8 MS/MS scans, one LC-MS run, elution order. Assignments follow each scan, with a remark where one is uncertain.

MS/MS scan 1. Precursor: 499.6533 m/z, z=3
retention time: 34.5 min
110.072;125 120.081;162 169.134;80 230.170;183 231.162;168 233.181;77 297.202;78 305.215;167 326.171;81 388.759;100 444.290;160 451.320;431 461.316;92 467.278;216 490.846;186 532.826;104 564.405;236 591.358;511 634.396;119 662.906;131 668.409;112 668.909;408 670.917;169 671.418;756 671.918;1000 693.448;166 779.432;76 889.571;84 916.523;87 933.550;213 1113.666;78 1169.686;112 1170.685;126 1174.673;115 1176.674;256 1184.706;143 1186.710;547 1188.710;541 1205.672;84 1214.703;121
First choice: [+304.2071]-RFPVEIK[+304.2071], 99%
Precursor error: +0.6 ppm
Matched intensity: 30%
Protein: Asparagine--tRNA ligase, cytoplasmic (NARS1, O43776)
Residues whose order the peaks leave open: P3-V4
Labelled peaks:
mz,ion
120.081,imm(F)
231.162,b(1)++
305.215,cleaved tag
326.171,int(PVE)
451.320,y(1)
461.316,b(1)
467.278,b(5)++
564.405,y(2)
591.358,b(2)-NH3
693.448,y(3)
889.571,y(5)
916.523,b(5)-NH3
933.550,b(5)

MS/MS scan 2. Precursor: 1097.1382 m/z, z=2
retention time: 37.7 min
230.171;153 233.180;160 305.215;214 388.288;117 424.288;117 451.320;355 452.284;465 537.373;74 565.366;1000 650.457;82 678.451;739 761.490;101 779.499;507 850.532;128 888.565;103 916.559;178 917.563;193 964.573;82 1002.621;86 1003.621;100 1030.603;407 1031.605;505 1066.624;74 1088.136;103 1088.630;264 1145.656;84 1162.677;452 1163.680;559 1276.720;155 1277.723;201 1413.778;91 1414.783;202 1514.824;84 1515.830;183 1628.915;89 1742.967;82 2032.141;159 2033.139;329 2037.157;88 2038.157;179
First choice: [+304.2071]-FLITHNPTNATLN[+0.9840]K[+304.2071], 45%; or [+304.2071]-FLITHNPTNATLNK[+304.2071] isolated at M+1, 40%
Labelled peaks (best match):
mz,ion
305.215,cleaved tag
424.288,a(1)
451.320,y(1)
452.284,b(1)
537.373,a(2)
565.366,b(2)
650.457,a(3)
678.451,b(3)
761.490,b(4)-H2O
779.499,b(4)
888.565,a(5)
916.559,b(5)
917.563,b(5) isotope
1030.603,b(6)
1031.605,b(6) isotope
1066.624,y(7)
1088.136,p-H2O++
1088.630,p-NH3++
1145.656,y(8)-H2O
1163.680,y(8)
1277.723,y(9)
1413.778,b(10)
1414.783,y(10)
1514.824,b(11)
1515.830,y(11)
1628.915,y(12)
1742.967,b(13)

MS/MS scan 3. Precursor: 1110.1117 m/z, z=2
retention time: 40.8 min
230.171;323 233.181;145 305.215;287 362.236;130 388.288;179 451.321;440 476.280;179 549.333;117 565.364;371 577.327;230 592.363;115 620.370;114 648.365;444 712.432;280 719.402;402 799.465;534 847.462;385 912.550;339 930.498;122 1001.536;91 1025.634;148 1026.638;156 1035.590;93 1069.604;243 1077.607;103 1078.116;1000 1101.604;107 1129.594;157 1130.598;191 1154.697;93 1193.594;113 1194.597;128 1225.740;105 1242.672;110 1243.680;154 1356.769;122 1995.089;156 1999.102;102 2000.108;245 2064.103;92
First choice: [+304.2071]-GNTAAQM[+15.9949]AQILSFNK[+304.2071] isolated at M+1, 90%
Matched intensity: 76%
Protein: Serpin B6 (SERPINB6, P35237)
Residues whose order the peaks leave open: M7-Q9
Labelled peaks:
mz,ion
305.215,cleaved tag
362.236,b(1)
451.321,y(1)
476.280,b(2)
549.333,a(3)
565.364,y(2)
577.327,b(3)
620.370,a(4)
648.365,b(4)
712.432,y(3)
719.402,b(5)
799.465,y(4)
847.462,b(6)
912.550,y(5)
930.498,b(7)-CH4SO
1001.536,b(8)-CH4SO
1025.634,y(6)
1026.638,y(6) isotope
1077.607,p-CH4SO++
1078.116,p-CH4SO++ isotope
1129.594,b(9)-CH4SO
1130.598,b(9)-CH4SO isotope
1193.594,b(9)
1194.597,b(9) isotope
1242.672,b(10)-CH4SO
1243.680,b(10)-CH4SO isotope

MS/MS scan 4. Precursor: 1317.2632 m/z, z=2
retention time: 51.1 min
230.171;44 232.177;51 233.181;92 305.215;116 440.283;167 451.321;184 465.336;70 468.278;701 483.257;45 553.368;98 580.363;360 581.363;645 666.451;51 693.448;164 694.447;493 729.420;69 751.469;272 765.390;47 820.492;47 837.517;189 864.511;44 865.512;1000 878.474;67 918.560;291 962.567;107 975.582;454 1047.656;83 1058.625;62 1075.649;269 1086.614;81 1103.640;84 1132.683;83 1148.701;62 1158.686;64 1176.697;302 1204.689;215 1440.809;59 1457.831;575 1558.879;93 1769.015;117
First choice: unidentified

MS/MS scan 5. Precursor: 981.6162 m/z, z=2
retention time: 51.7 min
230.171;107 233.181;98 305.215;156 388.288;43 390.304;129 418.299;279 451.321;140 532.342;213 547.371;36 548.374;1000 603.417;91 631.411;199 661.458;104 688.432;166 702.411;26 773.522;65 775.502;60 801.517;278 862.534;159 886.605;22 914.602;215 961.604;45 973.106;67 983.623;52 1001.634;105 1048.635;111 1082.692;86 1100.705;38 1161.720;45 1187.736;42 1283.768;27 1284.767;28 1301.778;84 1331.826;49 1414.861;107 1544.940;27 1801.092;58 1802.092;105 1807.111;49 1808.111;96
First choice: [+304.2071]-INVGLISVSNLPK[+304.2071], 99%
Precursor error: +0.4 ppm
Matched intensity: 87%
Protein: Acidic leucine-rich nuclear phosphoprotein 32 family member B (ANP32B, Q92688)
Residues whose order the peaks leave open: none
Labelled peaks:
mz,ion
305.215,cleaved tag
390.304,a(1)
418.299,b(1)
451.321,y(1)
532.342,b(2)
548.374,y(2)
603.417,a(3)
631.411,b(3)
661.458,y(3)
688.432,b(4)
773.522,a(5)
775.502,y(4)
801.517,b(5)
862.534,y(5)
886.605,a(6)
914.602,b(6)
961.604,y(6)
973.106,p-NH3++
983.623,b(7)-H2O
1001.634,b(7)
1048.635,y(7)
1082.692,b(8)-H2O
1100.705,b(8)
1161.720,y(8)
1187.736,b(9)
1283.768,b(10)-H2O
1284.767,b(10)-H2O isotope
1301.778,b(10)
1331.826,y(10)
1414.861,b(11)
1544.940,y(12)

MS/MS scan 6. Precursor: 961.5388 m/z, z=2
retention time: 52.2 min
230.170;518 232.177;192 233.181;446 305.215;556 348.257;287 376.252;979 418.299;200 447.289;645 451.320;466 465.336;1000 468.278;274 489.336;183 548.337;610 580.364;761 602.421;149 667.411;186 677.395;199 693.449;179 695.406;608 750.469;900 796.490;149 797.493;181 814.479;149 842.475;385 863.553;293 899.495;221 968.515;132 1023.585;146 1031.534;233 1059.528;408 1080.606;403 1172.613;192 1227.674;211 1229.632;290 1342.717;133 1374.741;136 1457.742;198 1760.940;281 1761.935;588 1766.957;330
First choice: not identified

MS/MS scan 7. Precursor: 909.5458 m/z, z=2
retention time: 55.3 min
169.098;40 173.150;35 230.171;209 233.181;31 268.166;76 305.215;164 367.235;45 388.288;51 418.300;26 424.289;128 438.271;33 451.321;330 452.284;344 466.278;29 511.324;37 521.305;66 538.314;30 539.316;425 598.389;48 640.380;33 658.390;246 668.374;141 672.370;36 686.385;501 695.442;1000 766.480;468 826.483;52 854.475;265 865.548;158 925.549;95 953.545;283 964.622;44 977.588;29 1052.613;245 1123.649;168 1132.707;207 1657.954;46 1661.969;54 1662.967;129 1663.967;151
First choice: [+304.2071]-FSFPAVVAPFK[+304.2071], 99%
Precursor error: +1.9 ppm
Matched intensity: 86%
Protein: Glycine--tRNA ligase (GARS1, P41250)
Residues whose order the peaks leave open: P4-A5
Labelled peaks:
mz,ion
169.098,int(PA)
268.166,int(PAV)
305.215,cleaved tag
367.235,int(PAVV)
424.289,a(1)
438.271,int(PAVVA)
451.321,y(1)
452.284,b(1)
511.324,a(2)
521.305,b(2)-H2O
539.316,b(2)
598.389,y(2)
658.390,a(3)
668.374,b(3)-H2O
686.385,b(3)
695.442,y(3)
766.480,y(4)
826.483,a(5)
854.475,b(5)
865.548,y(5)
925.549,a(6)
953.545,b(6)
964.622,y(6)
1052.613,b(7)
1123.649,b(8)
1132.707,y(8)

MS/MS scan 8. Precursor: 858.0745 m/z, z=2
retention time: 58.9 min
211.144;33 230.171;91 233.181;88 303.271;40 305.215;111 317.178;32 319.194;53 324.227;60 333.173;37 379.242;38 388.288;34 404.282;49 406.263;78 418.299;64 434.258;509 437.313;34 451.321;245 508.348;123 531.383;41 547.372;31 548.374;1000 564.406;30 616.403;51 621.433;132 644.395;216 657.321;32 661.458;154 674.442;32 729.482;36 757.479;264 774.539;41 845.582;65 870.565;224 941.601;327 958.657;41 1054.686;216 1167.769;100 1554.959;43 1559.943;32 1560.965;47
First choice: unassigned

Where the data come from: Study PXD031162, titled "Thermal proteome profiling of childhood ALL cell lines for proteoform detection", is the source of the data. Sampled organism(s): Homo sapiens. The protein sample was treated with trypsin for digestion. Instrument used: Q Exactive HF. Fragmentation used: HCD.